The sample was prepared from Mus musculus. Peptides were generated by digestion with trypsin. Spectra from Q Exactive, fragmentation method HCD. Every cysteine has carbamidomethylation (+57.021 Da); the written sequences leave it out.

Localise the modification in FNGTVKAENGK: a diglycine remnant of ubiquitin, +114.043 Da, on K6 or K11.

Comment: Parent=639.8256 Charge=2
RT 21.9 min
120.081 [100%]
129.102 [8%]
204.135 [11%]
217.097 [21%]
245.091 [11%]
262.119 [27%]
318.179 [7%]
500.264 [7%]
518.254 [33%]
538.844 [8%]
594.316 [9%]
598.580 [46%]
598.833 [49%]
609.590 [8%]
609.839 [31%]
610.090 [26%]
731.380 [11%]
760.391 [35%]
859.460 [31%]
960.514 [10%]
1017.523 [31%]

The peptide is FNGTVK[GG]AENGK, with the modification on K6. Checked against y2 at 204.135 and y5 at 518.254: K6 fits, no fit for K11.

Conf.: 0.99
Annotation:
120.081 imm(F)
129.102 y1-H2O
204.135 y2
245.091 b2-NH3
262.119 b2
318.179 y3
500.264 y9-H2O^2+
518.254 y5
760.391 y6
859.460 y7
960.514 y8
1017.523 y9